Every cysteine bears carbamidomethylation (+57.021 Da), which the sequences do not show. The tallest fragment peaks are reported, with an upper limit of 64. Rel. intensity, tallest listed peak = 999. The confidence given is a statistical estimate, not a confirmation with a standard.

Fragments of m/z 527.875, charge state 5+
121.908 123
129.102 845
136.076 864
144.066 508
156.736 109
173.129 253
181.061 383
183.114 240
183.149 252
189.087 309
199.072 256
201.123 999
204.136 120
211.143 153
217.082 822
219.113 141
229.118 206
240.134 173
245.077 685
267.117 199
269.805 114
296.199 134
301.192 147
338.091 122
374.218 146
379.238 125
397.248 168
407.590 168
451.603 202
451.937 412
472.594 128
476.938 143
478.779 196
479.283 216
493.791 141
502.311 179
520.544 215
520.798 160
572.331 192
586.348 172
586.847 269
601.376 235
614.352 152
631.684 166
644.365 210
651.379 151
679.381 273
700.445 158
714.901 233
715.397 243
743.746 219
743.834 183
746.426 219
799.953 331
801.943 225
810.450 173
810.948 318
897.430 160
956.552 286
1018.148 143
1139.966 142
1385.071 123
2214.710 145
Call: DEYMEKLQGLAADGKNTAVVKQAR
Reliability: strong, 90%
Modified residues: none
Monoisotopic mass: 2634.3435 Da
Intensity explained: 30%
Species: Trichoplusia ni
Precursor neutral mass: 2634.339 Da
Order not shown by the fragments: D1-E2, Y3-Q8, G9-L10, A12-D13, G14-K15, N16-A18, Q22-R24
Fragment ions: imm(Y) (136.08); a2 (217.08); b2 (245.08); y5++ (301.19); y3 (374.22); y14+++ (476.94); y9++ (493.79); y4 (502.31); y11++ (586.35); y5 (601.38); y13++ (679.38); y6 (700.45); y14++ (714.90); y14++ isotope (715.40); y16++ (799.95)

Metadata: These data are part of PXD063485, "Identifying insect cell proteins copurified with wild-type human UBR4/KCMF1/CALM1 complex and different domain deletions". The sample originates from Trichoplusia ni. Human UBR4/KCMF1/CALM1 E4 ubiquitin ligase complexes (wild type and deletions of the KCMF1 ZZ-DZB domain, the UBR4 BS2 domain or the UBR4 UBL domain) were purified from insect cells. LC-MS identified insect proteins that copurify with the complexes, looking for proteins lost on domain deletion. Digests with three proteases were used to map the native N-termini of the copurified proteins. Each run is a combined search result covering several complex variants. The sample: strain: High Five cells; material: purified recombinant human UBR4/KCMF1/CALM1 complex with copurified insect proteins; extract: HisTrap affinity and size-exclusion purification. Proteolytic enzyme: Asp-N. MS/MS on Orbitrap Exploris 480, fragmentation by HCD.